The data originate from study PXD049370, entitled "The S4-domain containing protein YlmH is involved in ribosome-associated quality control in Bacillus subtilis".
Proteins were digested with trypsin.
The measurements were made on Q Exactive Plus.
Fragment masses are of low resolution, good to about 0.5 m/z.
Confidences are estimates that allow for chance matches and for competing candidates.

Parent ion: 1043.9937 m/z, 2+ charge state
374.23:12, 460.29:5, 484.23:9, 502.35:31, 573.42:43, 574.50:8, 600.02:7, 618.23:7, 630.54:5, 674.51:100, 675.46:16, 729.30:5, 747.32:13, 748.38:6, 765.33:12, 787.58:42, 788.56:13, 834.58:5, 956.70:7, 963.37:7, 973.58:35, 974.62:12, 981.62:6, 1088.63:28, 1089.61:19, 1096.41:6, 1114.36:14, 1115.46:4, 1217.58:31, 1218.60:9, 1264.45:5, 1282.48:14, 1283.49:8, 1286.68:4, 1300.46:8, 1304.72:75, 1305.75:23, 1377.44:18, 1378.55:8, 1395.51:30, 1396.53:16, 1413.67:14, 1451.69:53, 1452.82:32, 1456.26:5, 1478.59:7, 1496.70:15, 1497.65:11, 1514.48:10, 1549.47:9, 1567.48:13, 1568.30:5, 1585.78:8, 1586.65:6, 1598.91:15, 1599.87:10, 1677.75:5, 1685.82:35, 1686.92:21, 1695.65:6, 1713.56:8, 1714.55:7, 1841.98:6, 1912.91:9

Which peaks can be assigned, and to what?
502.35	y4
573.42	y5
674.51	y6
787.58	y7
973.58	y8
1088.63	y9
1217.58	y10
1304.72	y11
1451.69	y12
1598.91	y13
1685.82	y14
1413.67	b13
1585.78	b15
1841.98	b17
1912.91	b18
1286.68	y11-H2O
834.58	y14-H2O^2
618.23	b7-H2O
765.33	b8-H2O
981.62	b10-H2O
1096.41	b11-H2O
1282.48	b12-H2O
1496.70	b14-H2O
374.23	y3 or a5
574.50	y5+i
675.46	y6+i
788.56	y7+i
974.62	y8+i
1089.61	y9+i
1218.60	y10+i
1283.49	b12-H2O+i
1305.75	y11+i
1452.82	y12+i
1497.65	b14-H2O+i
1586.65	b15+i
1599.87	y13+i
1686.92	y14+i

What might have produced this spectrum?
GTGSVSFFSEDWLTAQQAR - confident

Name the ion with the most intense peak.
m/z 674.51 = y6; the last 6 residues (TAQQAR), charge 1+.

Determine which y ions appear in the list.
y4, y5, y6, y7, y8, y9, y10, y11, y12, y13 and y14.

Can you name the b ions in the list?
b13, b15, b17 and b18.

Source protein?
Uncharacterized protein YpeP (ypeP, P54164), residues 13 to 31.